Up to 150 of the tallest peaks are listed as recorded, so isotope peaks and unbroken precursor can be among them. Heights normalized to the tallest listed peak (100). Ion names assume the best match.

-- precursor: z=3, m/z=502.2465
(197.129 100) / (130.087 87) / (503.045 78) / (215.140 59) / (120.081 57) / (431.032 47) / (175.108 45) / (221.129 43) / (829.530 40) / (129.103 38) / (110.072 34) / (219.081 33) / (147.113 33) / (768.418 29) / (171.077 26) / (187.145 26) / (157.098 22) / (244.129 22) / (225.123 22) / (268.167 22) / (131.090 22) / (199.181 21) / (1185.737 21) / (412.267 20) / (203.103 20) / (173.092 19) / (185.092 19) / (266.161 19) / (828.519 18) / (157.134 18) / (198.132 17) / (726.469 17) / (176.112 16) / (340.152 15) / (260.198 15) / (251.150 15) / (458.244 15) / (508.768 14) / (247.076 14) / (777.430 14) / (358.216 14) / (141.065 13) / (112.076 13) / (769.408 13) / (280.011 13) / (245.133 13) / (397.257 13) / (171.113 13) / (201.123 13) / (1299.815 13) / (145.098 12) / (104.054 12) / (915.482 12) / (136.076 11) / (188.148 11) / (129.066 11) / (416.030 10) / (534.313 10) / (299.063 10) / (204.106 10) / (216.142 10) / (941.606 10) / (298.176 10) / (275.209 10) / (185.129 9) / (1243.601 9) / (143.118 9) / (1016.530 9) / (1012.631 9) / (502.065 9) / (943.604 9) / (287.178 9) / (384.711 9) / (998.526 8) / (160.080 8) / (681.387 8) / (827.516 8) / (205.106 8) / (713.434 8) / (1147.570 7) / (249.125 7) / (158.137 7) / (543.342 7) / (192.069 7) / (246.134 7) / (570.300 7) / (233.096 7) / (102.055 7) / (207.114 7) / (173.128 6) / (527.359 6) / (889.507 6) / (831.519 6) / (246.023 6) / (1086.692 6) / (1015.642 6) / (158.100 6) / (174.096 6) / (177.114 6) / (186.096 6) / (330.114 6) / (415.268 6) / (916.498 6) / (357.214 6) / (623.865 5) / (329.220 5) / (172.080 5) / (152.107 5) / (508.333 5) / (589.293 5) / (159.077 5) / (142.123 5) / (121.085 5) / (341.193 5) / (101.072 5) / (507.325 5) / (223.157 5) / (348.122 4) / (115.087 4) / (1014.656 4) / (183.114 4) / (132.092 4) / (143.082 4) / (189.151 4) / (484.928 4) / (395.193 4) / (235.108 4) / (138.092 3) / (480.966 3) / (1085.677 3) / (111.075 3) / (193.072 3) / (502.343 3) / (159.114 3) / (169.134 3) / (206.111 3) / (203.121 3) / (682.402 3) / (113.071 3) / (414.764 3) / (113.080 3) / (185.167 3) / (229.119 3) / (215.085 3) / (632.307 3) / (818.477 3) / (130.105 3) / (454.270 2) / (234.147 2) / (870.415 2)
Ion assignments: 147.113 y(1) | 260.198 y(2) | 397.257 y(3) | 534.313 y(4) | 681.387 y(5) | 341.193 y(5) 2+ | 768.418 y(6) | 384.711 y(6) 2+ | 915.482 y(7) | 458.244 y(7) 2+ | 1016.530 y(8) | 508.768 y(8) 2+ | 1147.570 y(9) | 129.103 y(1)-H2O | 130.087 y(1)-NH3 | 998.526 y(8)-H2O | 225.123 b(2)-H2O | 340.152 b(3)-H2O | 102.055 a(1) | 215.140 a(2) | 330.114 internal-DMT-H2O | 348.122 internal-DMT | 104.054 immonium M | 110.072 immonium H | 120.081 immonium F | 111.075 immonium H M+1 | 121.085 immonium F M+1 | 130.105 y(1)-H2O M+1 | 131.090 y(1)-NH3 M+1 | 132.092 y(1)-NH3 M+2 | 216.142 a(2) M+1
Peptide: ELDMTFSFHHLK
Chance of being right: 0.99
Other possibilities: none close
Mods: none
Molecular formula: C69H101N17O19S
Theoretical neutral mass: 1503.7180 Da
Mass error: -0.2 ppm
Explained intensity: 29%
Bond coverage: 9 of 11
Source protein: Trehalose-6-phosphate hydrolase (treA, P39795)
Taxon: Bacillus subtilis
Order not shown by the fragments: E1-D3

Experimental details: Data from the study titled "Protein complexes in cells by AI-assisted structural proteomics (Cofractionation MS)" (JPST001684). Species: Bacillus subtilis subsp. subtilis str. 168. Conditions of this sample: strain: 168. Digestion enzyme: trypsin. What were the spectra measured on? Q Exactive.